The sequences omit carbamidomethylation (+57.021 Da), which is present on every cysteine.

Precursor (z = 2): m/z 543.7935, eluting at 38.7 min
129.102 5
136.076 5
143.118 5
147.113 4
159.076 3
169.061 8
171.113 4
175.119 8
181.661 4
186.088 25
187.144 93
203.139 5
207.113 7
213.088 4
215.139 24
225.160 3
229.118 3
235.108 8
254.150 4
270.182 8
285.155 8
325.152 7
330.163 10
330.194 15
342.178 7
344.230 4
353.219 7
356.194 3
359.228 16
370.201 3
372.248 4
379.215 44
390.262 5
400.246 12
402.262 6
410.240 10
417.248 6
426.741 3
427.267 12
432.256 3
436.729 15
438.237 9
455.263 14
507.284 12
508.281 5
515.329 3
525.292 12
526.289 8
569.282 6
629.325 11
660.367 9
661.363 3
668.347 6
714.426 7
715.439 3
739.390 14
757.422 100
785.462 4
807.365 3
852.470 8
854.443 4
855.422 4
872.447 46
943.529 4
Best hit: TLDPDIREK 99%
PTMs: none | Monoisotopic mass: 1085.5717 Da | From protein: S-adenosylmethionine synthase (metK, P9WGV1) | Residues the ladder does not order: T1-L2, D5-I6, R7-E8
Peak identities:
ion	m/z
y1	147.113
y3	432.256
y5	660.367
y6	757.422
y6++	379.215
y7	872.447
y7++	436.729
b2	215.139
b3	330.163
y1-H2O	129.102
y7-H2O	854.443
y7-NH3	855.422
a2	187.144
int. DP	213.088
int. LD	229.118

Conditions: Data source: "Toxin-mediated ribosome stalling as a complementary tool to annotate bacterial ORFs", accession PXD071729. The biological material was derived from Mycobacterium tuberculosis H37Rv. Proteins were cut into peptides with trypsin. The measurements were made on Orbitrap Eclipse.